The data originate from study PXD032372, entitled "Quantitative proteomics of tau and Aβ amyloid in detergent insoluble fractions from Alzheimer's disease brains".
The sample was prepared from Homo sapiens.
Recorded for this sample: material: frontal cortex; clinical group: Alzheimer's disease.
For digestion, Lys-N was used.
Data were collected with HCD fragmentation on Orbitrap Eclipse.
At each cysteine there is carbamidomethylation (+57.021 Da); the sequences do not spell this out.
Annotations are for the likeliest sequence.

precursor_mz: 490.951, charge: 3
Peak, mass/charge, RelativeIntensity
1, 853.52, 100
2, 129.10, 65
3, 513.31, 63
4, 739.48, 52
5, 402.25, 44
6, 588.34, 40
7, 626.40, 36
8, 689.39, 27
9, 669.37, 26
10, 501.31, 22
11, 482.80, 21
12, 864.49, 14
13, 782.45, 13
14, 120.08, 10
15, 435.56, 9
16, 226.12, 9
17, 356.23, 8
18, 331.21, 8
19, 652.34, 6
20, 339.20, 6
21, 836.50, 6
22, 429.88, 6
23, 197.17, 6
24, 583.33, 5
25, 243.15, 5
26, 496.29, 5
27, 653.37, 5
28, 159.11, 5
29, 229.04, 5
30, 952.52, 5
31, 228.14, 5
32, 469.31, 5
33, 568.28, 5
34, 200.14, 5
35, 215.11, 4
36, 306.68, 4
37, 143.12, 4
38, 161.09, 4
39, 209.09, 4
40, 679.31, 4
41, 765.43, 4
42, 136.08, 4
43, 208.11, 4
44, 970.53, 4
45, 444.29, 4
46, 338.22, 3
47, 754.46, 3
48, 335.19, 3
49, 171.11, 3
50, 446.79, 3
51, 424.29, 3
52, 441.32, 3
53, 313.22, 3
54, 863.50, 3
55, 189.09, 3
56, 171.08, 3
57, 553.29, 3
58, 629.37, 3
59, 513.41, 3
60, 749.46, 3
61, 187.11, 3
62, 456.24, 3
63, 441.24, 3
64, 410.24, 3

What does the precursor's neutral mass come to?
M = (m/z − 1.00728) × 3 = 1469.831 Da.

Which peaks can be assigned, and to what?
y4 at 402.25 | y6 at 588.34 | y7 at 689.39 | b7 at 669.37 | y5 at 501.31 | b8 at 782.45 | y3 at 331.21 | b7-NH3 at 652.34 | b10-H2O at 952.52 | internal GGL at 228.14 | b2 at 200.14 | y2-NH3 at 215.11 | b6²⁺ at 306.68 | b8-NH3 at 765.43 | b10 at 970.53 | b7²⁺ at 335.19 | b3 at 313.22 | b4-NH3 at 410.24

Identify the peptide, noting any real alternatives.
#1 KAINQGGLTSVAVRG [99%]

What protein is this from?
Proteasome subunit alpha type-6 (PSMA6, P60900), residues 30 to 44.

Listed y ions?
y3, y4, y5, y6 and y7.